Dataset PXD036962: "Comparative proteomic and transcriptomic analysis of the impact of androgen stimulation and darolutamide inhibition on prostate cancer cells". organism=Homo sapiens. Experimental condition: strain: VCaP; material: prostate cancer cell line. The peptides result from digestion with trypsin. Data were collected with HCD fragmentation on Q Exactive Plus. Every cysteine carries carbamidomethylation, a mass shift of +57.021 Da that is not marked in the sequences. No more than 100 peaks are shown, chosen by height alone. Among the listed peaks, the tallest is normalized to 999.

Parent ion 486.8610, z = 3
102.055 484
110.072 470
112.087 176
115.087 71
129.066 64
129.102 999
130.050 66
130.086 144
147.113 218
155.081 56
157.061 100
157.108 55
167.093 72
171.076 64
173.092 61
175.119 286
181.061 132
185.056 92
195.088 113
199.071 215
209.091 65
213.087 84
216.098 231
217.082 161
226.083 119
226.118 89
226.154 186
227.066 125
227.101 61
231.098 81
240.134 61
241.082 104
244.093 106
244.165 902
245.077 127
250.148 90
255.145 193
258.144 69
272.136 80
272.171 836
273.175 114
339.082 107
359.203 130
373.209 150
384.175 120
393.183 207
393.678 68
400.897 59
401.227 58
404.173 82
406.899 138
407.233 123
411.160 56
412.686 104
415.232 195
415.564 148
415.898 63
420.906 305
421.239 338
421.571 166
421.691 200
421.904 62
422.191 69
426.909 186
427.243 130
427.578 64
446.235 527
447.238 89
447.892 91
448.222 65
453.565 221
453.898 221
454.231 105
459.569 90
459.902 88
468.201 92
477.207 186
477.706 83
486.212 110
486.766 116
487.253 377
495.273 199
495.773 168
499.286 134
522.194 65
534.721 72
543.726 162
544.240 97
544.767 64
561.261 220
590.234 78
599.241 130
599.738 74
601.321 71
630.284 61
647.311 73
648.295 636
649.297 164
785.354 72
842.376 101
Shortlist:
1. NEEDEGHSN(deam)SSPR [firm, 99%]
Mods: deamidation on N9 | Calculated mass: 1457.5655 Da | Intensity explained: 42% | Backbone bonds with an ion: 10 of 12 | Taxon: Homo sapiens | Residues the ladder does not order: N1-E2, D4-E5
Ion assignments: 175.119 (y1), 272.171 (y2), 359.203 (y3), 446.235 (y4), 561.261 (y5), 648.295 (y6), 785.354 (y7), 393.183 (y7^2), 842.376 (y8), 421.691 (y8^2), 543.726 (y10^2), 244.093 (b2), 157.108 (y1-H2O), 255.145 (y2-NH3), 544.240 (y5-NH3), 630.284 (y6-H2O), 384.175 (y7-H2O^2), 412.686 (y8-H2O^2), 477.207 (y9-H2O^2), 534.721 (y10-H2O^2), 599.241 (y11-H2O^2), 226.083 (b2-H2O), 227.066 (b2-NH3), 216.098 (a2), 411.160 (internal EGHS), 102.055 (immonium E), 110.072 (immonium H), 112.087 (immonium R-NH3), 273.175 (y2 13C), 422.191 (y8^2 13C), 447.238 (y4 13C), 477.706 (y9-H2O^2 13C), 599.738 (y11-H2O^2 13C), 649.297 (y6 13C)